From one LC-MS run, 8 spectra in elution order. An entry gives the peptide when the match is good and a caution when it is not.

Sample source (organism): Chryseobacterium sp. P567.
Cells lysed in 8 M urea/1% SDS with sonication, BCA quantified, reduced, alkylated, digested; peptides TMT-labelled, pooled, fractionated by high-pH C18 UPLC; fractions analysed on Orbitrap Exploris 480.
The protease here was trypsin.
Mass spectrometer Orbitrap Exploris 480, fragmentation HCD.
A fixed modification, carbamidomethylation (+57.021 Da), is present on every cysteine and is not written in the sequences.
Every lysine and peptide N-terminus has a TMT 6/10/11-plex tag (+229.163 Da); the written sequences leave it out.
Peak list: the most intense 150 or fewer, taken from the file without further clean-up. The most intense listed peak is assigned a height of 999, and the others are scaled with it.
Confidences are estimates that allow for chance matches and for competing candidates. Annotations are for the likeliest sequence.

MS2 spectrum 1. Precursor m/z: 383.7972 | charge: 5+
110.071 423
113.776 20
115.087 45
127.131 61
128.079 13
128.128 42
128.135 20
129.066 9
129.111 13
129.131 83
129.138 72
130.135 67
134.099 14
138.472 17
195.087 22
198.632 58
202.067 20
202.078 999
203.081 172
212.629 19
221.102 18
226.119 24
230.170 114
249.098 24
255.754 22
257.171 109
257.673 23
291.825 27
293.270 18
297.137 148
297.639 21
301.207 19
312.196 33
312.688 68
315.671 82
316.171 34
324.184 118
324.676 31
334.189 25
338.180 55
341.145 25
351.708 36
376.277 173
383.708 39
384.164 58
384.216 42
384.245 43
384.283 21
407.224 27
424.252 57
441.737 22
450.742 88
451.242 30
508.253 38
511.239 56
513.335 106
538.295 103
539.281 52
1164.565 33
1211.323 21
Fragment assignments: y1 +K (376.277), y2 +H (513.335), y2++ (257.171), y5++ +GN[+0.9840]Q (407.224), b2 +GH (424.252), b2++ (212.629), b3 +N (538.295), b4++ +H (338.180), b6++ +PQ (450.742), b7++ +N[+0.9840] (508.253), y3-NH3++ (312.688), b6-H2O++ (441.737), internal PQN[+0.9840] (341.145), imm(H) (110.071), cleaved tag (230.170), tag reporter (127.131), tag reporter (128.128), tag reporter (128.135), tag reporter (129.131), tag reporter (129.138), tag reporter (130.135), y2++ 13C (257.673), b6++ 13C (451.242)
Best candidate: GHNHPQN[+0.9840]SGN[+0.9840]QHK [60%]; else GHNHPQN[+0.9840]SGNQ[+0.9840]HK [15%]; else GHNHPQ[+0.9840]NSGN[+0.9840]QHK [10%]
Same sequence; the site is what is uncertain.
Measured neutral mass: 1913.950 Da

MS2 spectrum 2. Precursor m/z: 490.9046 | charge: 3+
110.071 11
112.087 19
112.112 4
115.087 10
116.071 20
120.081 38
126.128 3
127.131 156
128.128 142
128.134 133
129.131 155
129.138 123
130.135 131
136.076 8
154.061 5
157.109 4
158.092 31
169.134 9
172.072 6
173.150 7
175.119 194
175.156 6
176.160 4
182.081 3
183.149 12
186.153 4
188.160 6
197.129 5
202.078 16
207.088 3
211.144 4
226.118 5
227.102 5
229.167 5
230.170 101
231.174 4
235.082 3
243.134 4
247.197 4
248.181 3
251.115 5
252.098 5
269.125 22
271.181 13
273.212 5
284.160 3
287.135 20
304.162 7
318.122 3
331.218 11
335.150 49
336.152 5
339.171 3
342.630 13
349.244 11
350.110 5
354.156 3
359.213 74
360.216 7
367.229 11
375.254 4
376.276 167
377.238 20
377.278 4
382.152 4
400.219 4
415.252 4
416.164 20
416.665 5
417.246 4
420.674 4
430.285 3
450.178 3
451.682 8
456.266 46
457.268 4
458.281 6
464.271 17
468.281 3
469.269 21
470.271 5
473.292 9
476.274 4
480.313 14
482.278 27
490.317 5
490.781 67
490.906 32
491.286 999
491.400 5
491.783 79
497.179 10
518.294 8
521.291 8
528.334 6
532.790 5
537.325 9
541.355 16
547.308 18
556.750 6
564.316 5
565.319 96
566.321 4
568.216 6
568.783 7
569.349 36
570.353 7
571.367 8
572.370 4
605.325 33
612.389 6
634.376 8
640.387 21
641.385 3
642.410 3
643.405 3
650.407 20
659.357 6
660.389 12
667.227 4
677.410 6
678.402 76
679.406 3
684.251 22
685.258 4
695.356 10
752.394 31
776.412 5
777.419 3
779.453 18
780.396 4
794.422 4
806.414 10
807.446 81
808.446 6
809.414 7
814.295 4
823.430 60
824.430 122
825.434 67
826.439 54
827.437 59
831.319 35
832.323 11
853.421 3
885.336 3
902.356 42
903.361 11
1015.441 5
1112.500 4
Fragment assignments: y1 +R (175.119), y2 +C (335.150), y5 +DHD[-18.0106] (684.251), y5++ (342.630), y6 +F (831.319), y6++ (416.164), y7 +A (902.356), y7++ (451.682), y8 +I (1015.441), y9 +P (1112.500), y9++ (556.750), b1 +E (359.213), b2 +P (456.266), b3 +I (569.349), b4 +A (640.387), b8++ (568.783), y1-H2O (157.109), y1-NH3 (158.092), y2-NH3 (318.122), y5-NH3 (667.227), y6-NH3 (814.295), y7-NH3 (885.336), a1 (331.218), a3 (541.355), a4 (612.389), p+++ (490.906), internal DHD[-18.0106] (350.110), internal FDHD[-18.0106] (497.179), imm(H) (110.071), imm(R-NH3) (112.087), imm(F) (120.081), cleaved tag (230.170), tag reporter (126.128), tag reporter (127.131), tag reporter (128.128), tag reporter (128.134), tag reporter (129.131), tag reporter (129.138), tag reporter (130.135), cleaved tag 13C (231.174), y2 13C (336.152), b1 13C (360.216), y6++ 13C (416.665), b2 13C (457.268), b3 13C (570.353), b4 13C (641.385), y5 13C (685.258), y6 13C (832.323), y7 13C (903.361)
Best candidate: EPIAFDHD[-18.0106]CR [50%]; else EPIAFD[-18.0106]HDCR [40%]
Same sequence; the site is what is uncertain.
Measured neutral mass: 1469.692 Da

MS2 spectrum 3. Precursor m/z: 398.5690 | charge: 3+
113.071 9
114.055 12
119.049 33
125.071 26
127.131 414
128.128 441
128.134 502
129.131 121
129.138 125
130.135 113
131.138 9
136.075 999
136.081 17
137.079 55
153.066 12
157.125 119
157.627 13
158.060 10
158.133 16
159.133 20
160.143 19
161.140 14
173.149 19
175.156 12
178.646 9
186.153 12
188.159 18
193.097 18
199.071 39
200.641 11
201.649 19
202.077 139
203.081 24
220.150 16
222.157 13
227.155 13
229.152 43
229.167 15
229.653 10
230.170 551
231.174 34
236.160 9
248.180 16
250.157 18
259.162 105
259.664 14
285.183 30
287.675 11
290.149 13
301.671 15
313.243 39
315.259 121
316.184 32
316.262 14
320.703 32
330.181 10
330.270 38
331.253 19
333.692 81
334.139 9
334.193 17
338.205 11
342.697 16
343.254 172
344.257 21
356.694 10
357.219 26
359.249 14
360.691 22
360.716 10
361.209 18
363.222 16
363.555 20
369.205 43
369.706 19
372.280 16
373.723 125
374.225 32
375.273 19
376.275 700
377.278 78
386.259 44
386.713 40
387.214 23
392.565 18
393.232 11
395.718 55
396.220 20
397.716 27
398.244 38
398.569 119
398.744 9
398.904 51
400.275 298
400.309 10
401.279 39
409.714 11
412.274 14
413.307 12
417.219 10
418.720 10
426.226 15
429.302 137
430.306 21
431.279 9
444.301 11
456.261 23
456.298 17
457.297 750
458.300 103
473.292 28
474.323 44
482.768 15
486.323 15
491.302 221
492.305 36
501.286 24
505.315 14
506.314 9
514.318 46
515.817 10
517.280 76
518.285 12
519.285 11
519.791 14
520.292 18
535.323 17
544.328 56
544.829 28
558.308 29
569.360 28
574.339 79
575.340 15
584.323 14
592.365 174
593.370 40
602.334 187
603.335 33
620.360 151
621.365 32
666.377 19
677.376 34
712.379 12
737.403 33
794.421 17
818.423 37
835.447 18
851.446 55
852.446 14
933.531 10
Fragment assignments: y1 +K (376.275), y2 +D (491.302), y3 +T[-18.0106] (574.339), y3++ (287.675), y4 +Y (737.403), y4++ (369.205), y5 +G (794.421), y6 +G (851.446), y6++ (426.226), b1 +I (343.254), b2 +G (400.275), b3 +G (457.297), b4 +Y (620.360), b6 +T[-18.0106]D (818.423), y1-NH3 (359.249), y2-H2O (473.292), y4-NH3++ (360.691), y6-H2O++ (417.219), a1 (315.259), a2 (372.280), a3 (429.302), a4 (592.365), p-H2O+++ (392.565), p+++ (398.569), internal T[-18.0106]D (199.071), imm(Y) (136.075), cleaved tag (230.170), tag reporter (127.131), tag reporter (128.128), tag reporter (128.134), tag reporter (129.131), tag reporter (129.138), tag reporter (130.135), tag reporter (131.138), imm(Y) 13C (137.079), cleaved tag 13C (231.174), a1 13C (316.262), b1 13C (344.257), y4++ 13C (369.706), y1 13C (377.278), p+++ 13C (398.904), b2 13C (401.279), a3 13C (430.306), b3 13C (458.300), y2 13C (492.305), y3 13C (575.340), a4 13C (593.370), b4 13C (621.365), y6 13C (852.446)
Best candidate: IGGYT[-18.0106]DK [85%]
Matched intensity: 73%
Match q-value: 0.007
Measured neutral mass: 1192.685 Da

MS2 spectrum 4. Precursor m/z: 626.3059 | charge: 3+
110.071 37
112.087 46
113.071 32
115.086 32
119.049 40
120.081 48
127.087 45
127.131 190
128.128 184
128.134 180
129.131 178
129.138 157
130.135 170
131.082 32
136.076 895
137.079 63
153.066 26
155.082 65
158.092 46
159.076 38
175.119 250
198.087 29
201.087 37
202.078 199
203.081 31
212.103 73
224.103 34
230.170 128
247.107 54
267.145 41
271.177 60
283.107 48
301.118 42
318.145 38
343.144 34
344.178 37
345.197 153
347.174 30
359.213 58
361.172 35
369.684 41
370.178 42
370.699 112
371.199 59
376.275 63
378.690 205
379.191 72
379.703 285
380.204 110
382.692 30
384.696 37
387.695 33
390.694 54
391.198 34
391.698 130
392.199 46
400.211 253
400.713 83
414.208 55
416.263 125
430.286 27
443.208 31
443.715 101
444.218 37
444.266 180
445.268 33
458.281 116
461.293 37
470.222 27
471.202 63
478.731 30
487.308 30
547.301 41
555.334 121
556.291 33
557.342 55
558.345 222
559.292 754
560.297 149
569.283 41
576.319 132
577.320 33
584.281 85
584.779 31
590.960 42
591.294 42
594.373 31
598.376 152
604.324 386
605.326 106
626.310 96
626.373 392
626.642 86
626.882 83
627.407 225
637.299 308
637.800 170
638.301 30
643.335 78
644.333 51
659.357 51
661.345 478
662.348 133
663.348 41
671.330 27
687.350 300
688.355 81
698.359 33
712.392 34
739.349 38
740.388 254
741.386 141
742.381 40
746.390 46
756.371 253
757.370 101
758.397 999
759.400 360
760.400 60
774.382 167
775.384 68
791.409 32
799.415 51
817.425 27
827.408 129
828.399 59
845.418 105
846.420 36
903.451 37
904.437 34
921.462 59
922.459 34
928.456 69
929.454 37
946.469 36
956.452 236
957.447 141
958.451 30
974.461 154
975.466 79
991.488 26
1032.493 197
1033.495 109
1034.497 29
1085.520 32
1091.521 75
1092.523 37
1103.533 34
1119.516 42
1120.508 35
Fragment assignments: nothing assigned
Best candidate: none found
Measured neutral mass: 1875.896 Da

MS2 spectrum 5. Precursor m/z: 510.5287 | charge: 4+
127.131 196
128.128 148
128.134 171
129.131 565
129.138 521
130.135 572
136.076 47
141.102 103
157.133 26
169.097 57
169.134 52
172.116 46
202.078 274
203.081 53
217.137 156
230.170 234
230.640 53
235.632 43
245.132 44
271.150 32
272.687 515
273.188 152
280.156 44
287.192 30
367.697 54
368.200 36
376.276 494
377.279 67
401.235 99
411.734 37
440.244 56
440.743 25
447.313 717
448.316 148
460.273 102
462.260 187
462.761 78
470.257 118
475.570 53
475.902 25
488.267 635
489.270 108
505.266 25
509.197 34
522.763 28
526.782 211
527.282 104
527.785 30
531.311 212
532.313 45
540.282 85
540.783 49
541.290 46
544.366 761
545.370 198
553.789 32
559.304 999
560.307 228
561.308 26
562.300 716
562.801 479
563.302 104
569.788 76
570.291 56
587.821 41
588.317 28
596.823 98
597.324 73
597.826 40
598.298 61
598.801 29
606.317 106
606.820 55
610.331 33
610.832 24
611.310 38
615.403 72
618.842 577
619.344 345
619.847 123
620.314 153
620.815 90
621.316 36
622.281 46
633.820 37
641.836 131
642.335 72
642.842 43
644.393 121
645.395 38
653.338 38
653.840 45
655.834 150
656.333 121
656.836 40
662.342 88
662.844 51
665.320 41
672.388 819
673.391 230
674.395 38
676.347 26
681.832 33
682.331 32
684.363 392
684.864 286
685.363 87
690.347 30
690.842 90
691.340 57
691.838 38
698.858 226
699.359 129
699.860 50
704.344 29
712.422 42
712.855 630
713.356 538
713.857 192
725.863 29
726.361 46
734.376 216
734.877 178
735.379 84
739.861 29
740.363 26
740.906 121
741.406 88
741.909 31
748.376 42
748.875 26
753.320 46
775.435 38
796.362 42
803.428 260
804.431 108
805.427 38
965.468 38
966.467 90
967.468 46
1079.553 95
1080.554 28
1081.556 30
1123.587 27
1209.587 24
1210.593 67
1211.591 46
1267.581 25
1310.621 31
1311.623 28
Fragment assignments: nothing assigned
Best candidate: no reliable match
Measured neutral mass: 2038.086 Da

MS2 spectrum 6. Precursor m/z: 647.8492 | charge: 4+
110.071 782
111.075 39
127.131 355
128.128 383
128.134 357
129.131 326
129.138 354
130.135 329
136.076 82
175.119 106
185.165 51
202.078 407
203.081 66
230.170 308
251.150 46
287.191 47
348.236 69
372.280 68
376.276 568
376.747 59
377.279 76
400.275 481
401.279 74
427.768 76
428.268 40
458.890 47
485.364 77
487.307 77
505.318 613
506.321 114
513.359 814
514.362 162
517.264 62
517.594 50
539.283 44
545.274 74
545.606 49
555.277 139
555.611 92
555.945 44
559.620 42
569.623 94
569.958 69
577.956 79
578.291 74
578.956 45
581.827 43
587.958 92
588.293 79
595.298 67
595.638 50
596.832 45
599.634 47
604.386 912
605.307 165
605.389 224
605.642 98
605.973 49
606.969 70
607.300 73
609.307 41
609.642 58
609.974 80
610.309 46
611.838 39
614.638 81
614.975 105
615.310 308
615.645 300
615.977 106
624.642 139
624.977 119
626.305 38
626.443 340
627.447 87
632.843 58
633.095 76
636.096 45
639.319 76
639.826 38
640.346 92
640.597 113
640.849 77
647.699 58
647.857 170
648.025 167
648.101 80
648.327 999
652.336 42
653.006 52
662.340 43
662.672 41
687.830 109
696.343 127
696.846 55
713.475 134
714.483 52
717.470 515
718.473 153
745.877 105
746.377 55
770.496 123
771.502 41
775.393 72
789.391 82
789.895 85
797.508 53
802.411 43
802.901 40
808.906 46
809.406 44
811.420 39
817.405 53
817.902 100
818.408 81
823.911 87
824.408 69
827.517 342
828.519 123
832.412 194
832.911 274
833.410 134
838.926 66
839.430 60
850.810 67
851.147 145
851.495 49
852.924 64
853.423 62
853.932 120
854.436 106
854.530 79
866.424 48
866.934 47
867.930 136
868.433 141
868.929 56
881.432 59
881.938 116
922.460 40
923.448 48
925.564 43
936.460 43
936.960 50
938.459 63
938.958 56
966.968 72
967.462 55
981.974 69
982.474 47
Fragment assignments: y1 +K (376.276), y2 +E (505.318), y3 +V (604.386), y4 +L (717.470), y5 +H (854.530), y5++ (427.768), y6 +A (925.564), y9++ +AE[+37.9469]N (639.319), y10++ +N (696.343), y11++ +V (745.877), y12++ +S (789.391), y13++ +S (832.911), y14++ +P (881.432), y14+++ (587.958), y15+++ +G (606.969), y16++ +G (938.459), y17++ +S (981.974), b1 +G (287.191), b2 +I (400.275), b3 +I (513.359), b4 +L (626.443), b5 +S (713.475), b6 +G (770.496), b7 +G (827.517), b17++ (936.460), y2-H2O (487.307), y10-NH3++ (687.830), y13-H2O++ (823.911), a2 (372.280), a3 (485.364), internal HL (251.150), imm(H) (110.071), cleaved tag (230.170), tag reporter (127.131), tag reporter (128.128), tag reporter (128.134), tag reporter (129.131), tag reporter (129.138), tag reporter (130.135), imm(H) 13C (111.075), y1 13C (377.279), b2 13C (401.279), y5++ 13C (428.268), y2 13C (506.321), b3 13C (514.362), y14+++ 13C (588.293), y3 13C (605.389), y15+++ 13C (607.300), b4 13C (627.447), y9++ 13C (639.826), y10++ 13C (696.846), b5 13C (714.483), y4 13C (718.473), y11++ 13C (746.377), b6 13C (771.502), y12++ 13C (789.895), y13-H2O++ 13C (824.408), b7 13C (828.519), y13++ 13C (833.410), y14++ 13C (881.938), b17++ 13C (936.960), y16++ 13C (938.958), y17++ 13C (982.474)
Best candidate: GIILSGGPSSVNAENAHLVEK + a calcium ion in place of two protons (+37.947 Da) (site open) [90%]
Measured neutral mass: 2587.368 Da

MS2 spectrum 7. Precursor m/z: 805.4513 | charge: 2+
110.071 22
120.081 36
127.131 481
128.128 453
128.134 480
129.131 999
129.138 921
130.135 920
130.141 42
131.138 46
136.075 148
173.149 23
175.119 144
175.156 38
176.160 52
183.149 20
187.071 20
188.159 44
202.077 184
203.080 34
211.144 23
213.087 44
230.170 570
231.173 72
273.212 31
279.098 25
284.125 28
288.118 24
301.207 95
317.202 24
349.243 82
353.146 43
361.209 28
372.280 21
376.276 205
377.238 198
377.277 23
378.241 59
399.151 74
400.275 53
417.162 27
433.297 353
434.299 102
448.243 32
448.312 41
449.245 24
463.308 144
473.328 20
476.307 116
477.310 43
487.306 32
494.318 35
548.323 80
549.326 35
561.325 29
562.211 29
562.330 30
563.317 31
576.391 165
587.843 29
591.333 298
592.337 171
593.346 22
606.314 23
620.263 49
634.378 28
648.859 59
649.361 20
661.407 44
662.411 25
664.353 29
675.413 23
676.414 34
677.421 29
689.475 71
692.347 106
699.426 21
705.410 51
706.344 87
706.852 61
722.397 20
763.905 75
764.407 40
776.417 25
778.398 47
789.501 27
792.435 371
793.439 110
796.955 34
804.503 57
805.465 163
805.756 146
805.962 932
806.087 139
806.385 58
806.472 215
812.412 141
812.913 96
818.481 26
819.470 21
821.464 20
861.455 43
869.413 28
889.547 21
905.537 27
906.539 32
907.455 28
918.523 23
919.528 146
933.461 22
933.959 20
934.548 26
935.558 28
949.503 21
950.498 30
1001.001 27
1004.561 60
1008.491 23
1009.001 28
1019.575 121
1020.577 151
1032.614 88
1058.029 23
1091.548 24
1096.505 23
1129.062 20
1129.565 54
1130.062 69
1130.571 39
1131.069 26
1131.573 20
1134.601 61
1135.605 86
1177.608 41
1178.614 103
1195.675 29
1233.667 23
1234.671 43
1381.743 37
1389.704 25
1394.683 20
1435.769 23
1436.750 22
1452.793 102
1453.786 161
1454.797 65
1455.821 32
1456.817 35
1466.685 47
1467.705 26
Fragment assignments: y1 +K (376.276), y2 +G (433.297), y3 +D (548.323), y4 +L (661.407), y6 +LM (905.537), y7 +N (1019.575), y8 +N[+0.9840] (1134.601), y9 +V (1233.667), b1 +F (377.238), b2 +V (476.307), b3 +N[+0.9840] (591.333), b6 +NLM (949.503), b8 +LD (1177.608), a1 (349.243), a2 (448.312), imm(F) (120.081), cleaved tag (230.170), tag reporter (127.131), tag reporter (128.128), tag reporter (128.134), tag reporter (129.131), tag reporter (129.138), tag reporter (130.135), tag reporter (130.141), tag reporter (131.138), cleaved tag 13C (231.173), y1 13C (377.277), b1 13C (378.241), y2 13C (434.299), b2 13C (477.310), y3 13C (549.326), b3 13C (592.337), b3 13C2 (593.346), y4 13C (662.411), y7 13C (1020.577), y8 13C (1135.605)
Best candidate: FVN[+0.9840]NLMLDGK [99%]
Matched intensity: 51%
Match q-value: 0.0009
Measured neutral mass: 1608.888 Da

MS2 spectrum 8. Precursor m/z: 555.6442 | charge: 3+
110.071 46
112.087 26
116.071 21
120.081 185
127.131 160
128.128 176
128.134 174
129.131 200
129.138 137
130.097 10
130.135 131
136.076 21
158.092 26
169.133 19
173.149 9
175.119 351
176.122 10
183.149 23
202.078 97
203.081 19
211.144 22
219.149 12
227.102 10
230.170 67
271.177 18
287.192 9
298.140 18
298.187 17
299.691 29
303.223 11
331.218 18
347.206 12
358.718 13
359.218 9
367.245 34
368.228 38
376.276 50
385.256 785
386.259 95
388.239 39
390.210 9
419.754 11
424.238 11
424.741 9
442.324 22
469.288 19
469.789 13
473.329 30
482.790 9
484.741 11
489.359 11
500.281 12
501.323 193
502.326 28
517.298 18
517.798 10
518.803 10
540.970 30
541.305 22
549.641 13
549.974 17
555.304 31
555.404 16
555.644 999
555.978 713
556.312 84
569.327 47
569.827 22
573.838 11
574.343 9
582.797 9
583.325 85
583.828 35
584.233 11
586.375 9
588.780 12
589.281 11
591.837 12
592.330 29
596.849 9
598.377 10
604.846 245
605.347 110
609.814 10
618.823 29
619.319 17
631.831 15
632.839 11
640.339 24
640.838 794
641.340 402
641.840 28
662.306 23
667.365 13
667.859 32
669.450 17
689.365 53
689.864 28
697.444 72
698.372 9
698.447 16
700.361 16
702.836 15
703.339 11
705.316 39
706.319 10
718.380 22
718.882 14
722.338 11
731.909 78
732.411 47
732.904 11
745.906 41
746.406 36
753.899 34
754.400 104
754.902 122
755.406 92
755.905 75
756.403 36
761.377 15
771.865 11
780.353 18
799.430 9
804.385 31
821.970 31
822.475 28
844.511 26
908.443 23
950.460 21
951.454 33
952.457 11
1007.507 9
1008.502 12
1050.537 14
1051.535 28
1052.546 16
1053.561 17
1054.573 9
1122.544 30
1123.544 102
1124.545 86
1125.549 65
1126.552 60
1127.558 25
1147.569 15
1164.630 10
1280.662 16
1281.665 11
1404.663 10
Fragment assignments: y1 +R (175.119), y3 +PL (385.256), y4 +D (500.281), y6 +AE[+21.9819] (722.338), y8++ +FV (484.741), y10++ +PV (582.797), y12++ +GL (667.859), b1 +T (331.218), b2 +G (388.239), b3 +L (501.323), b4 +P (598.377), b5 +V (697.444), b6 +F (844.511), b10 (1280.662), y1-NH3 (158.092), y2-NH3 (271.177), y3-H2O (367.245), y3-NH3 (368.228), y6-NH3 (705.316), y7-NH3 (804.385), y8-H2O (950.460), y8-NH3 (951.454), y10-NH3 (1147.569), a1 (303.223), a3 (473.329), a5 (669.450), p-H2O+++ (549.641), p-NH3+++ (549.974), p+++ (555.644), internal LP-CO (183.149), internal LP (211.144), imm(R-NH3) (112.087), imm(F) (120.081), cleaved tag (230.170), tag reporter (127.131), tag reporter (128.128), tag reporter (128.134), tag reporter (129.131), tag reporter (129.138), tag reporter (130.135), y1 13C (176.122), y3 13C (386.259), b3 13C (502.326), p+++ 13C (555.978), p+++ 13C2 (556.312), b5 13C (698.447), y6-NH3 13C (706.319), y8-NH3 13C (952.457), b10 13C (1281.665)
Best candidate: TGLPVFVAEDPLR, carrying a sodium ion in place of a proton (+21.982 Da) at an undetermined site [90%]
Measured neutral mass: 1663.911 Da